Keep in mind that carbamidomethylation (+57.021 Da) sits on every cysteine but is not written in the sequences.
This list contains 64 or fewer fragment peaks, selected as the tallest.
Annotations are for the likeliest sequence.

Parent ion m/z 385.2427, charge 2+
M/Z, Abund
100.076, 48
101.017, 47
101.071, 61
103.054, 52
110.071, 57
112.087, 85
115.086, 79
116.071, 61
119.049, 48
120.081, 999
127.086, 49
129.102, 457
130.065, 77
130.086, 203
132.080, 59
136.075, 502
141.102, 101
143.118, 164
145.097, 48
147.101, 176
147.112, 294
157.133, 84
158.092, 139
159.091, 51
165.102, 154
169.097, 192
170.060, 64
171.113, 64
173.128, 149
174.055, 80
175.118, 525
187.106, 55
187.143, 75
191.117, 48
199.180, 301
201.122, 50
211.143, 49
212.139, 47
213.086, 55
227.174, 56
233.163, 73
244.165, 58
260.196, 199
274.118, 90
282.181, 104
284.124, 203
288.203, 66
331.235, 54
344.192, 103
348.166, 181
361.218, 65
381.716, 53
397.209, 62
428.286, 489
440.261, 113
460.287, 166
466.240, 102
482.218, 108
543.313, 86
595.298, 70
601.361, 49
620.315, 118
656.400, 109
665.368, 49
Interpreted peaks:
- y(4), 428.286
- y(1)-H2O, 129.102
- a(2), 199.180
- y(1), 147.112
- y(1)-NH3, 130.086
- y(6), 656.400
- y(5), 543.313
- b(2), 227.174
- y(3), 331.235
- y(2)-NH3, 201.122
Sequence: IIDPIAK
Confidence: 98%
Modifications: none | Formula: C36H64N8O10 | Monoisotopic mass: 768.4745 Da | Mass error: -4.8 ppm | Explained intensity: 24% | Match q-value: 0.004 | Protein: Histone-lysine N-methyltransferase 2D (KMT2D, O14686) | Position in protein: 3420-3426 | Organism: Homo sapiens | Neutral mass: 768.471 Da | Order taken from the database: I5-A6

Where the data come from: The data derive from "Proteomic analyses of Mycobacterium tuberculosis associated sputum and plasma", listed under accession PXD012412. Species in the dataset: Mycobacterium tuberculosis and Homo sapiens. Experimental condition: extract: FASP tryptic digest. The protein sample was treated with trypsin for digestion. The peptide ions were fragmented by HCD; the mass spectrometer was Q Exactive.